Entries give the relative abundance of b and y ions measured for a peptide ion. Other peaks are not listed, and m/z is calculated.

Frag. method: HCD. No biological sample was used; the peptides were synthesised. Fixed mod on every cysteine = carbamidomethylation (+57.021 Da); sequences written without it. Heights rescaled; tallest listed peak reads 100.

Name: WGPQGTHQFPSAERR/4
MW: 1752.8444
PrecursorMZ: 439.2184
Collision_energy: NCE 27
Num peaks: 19
166.114 10 y2(2+)
175.119 11 y1
244.108 6 b2
331.220 2 y2
358.196 12 y6(2+)
376.528 8 y9(3+)
382.677 2 b7(2+)
410.211 2 y10(3+)
429.218 11 y11(3+)
431.730 11 y7(2+)
471.904 3 y12(3+)
495.759 18 y8(2+)
504.255 61 y13(3+)
523.262 100 y14(3+)
564.289 18 y9(2+)
614.813 8 y10(2+)
643.323 48 y11(2+)
707.353 26 y12(2+)
715.385 3 y6

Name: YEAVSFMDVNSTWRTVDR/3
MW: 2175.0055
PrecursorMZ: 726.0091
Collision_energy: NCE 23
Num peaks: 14
175.119 6 y1
293.113 28 b2
364.150 23 b3
463.219 6 b4
467.249 1 y7(2+)
550.251 1 b5
617.320 7 y10(2+)
674.834 7 y11(2+)
740.354 17 y12(2+)
813.888 25 y13(2+)
857.404 100 y14(2+)
906.939 30 y15(2+)
942.457 78 y16(2+)
1006.978 7 y17(2+)

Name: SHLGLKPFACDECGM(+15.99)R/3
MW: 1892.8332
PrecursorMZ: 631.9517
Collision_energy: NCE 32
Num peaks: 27
175.119 5 y1
198.106 1 b4(2+)
225.098 100 b2
318.695 1 b6(2+)
338.182 26 b3
367.221 2 b7(2+)
379.176 4 y3
395.204 6 b4
440.756 2 b8(2+)
472.157 2 y7(2+)
476.274 3 b9(2+)
508.288 8 b5
539.206 5 y4
613.803 3 b11(2+)
629.736 9 y10(2+)
636.383 3 b6
668.249 8 y5
693.784 8 y11(2+)
778.836 14 y13(2+)
783.276 7 y6
835.378 20 y14(2+)
880.504 2 b8
943.307 9 y7
951.541 2 b9
1014.344 8 y8
1161.412 3 y9
1258.465 26 y10

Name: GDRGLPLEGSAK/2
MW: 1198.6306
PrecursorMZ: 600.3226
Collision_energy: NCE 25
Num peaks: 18
147.113 30 y1
218.150 18 y2
305.182 5 y3
329.157 11 b3
362.203 44 y4
448.235 12 b9(2+)
491.246 15 y5
491.751 11 b10(2+)
499.262 23 b5
514.298 100 y10(2+)
527.270 4 b11(2+)
701.383 37 y7
709.399 19 b7
838.442 42 b8
871.488 15 y9
895.463 9 b9
982.495 21 b10
1053.532 48 b11

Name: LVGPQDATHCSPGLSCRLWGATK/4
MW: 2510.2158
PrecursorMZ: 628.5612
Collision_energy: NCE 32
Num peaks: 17
147.113 12 y1
213.160 16 b2
248.160 8 y2
460.235 4 b9(2+)
562.298 7 y5
672.984 7 y18(3+)
673.356 21 y12(2+)
716.872 5 y13(2+)
717.346 9 b14(2+)
748.021 14 y20(3+)
767.028 100 y21(3+)
796.887 18 y14(2+)
865.417 10 y15(2+)
915.941 10 y16(2+)
951.459 12 y17(2+)
1008.973 12 y18(2+)
1073.002 6 y19(2+)

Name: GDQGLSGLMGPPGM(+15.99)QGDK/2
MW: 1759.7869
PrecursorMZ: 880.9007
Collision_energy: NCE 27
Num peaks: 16
319.161 8 y3
358.136 8 b4
447.220 5 y4
471.220 8 b5
558.252 8 b6
651.277 5 y6
728.357 9 b8
748.329 14 y7
845.382 70 y8
859.398 9 b9
902.404 100 y9
1033.444 48 y10
1146.528 9 y11
1203.550 40 y12
1290.582 56 y13
1403.666 5 y14

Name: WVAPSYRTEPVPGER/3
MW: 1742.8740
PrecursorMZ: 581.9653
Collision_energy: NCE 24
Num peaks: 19
175.119 1 y1
229.622 1 y4(2+)
286.155 20 b2
327.682 1 y6(2+)
357.192 8 b3
458.236 3 y4
481.248 1 b8(2+)
520.778 1 y9(2+)
545.769 1 b9(2+)
602.309 1 y10(2+)
643.830 1 b11(2+)
645.826 1 y11(2+)
654.357 3 y6
694.352 47 y12(2+)
720.867 1 b13(2+)
729.870 100 y13(2+)
779.405 15 y14(2+)
785.388 1 b14(2+)
1090.532 1 b9

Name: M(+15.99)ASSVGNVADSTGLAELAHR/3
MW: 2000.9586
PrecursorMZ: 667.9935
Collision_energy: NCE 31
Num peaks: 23
175.119 48 y1
219.080 100 b2
306.112 22 b3
312.178 21 y2
383.215 51 y3
496.299 37 y4
585.299 12 y11(2+)
620.818 18 y12(2+)
625.342 35 y5
663.277 22 b7
696.379 71 y6
755.884 32 y15(2+)
762.345 15 b8
805.418 22 y16(2+)
809.463 16 y7
848.934 11 y17(2+)
866.484 75 y8
892.450 27 y18(2+)
967.532 45 y9
1054.564 41 y10
1169.591 54 y11
1240.628 63 y12
1339.696 12 y13